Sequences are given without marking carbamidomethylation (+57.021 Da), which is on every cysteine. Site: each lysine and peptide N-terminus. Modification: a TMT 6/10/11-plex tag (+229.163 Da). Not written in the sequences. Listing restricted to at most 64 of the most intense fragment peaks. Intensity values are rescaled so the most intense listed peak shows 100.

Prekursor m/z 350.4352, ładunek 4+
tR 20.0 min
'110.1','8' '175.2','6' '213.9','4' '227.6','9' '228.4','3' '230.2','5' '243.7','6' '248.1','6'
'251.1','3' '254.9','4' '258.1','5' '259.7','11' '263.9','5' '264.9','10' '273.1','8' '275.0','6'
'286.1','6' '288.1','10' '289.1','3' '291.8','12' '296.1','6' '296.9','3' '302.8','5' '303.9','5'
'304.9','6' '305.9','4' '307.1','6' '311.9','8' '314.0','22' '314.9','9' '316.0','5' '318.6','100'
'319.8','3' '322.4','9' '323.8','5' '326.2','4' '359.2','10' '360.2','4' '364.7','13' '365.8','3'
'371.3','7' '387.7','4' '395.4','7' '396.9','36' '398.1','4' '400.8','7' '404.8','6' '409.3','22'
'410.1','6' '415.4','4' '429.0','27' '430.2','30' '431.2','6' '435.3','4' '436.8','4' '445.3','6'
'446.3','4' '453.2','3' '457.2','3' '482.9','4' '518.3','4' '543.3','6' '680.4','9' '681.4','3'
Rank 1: EAIHHM[+15.9949]M[+15.9949]IR
Estimated probability: 99%
Modified residues: oxidation on M6 and oxidation on M7; Precursor error: +0.4 ppm; Share of listed intensity explained: 28%; Cleavages seen: 8 of 8; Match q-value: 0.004
Fragment annotation: {"110.1": "imm H", "175.2": "y1", "288.1": "y2", "291.8": "y4^2", "322.4": "b6^3", "359.2": "b1", "409.3": "b5^2 or b8^3", "429.0": "y6^2", "430.2": "b2", "431.2": "b2 iso1", "435.3": "y3", "543.3": "b3", "680.4": "b4", "681.4": "b4 iso1"}

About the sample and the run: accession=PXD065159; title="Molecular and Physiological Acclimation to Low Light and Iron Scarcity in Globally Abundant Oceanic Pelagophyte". The material is from Pelagomonas calceolata. Proteins were cut into peptides with trypsin. Instrument: LTQ Orbitrap Velos, CID. MS2 resolution: low (0.5 m/z tolerance).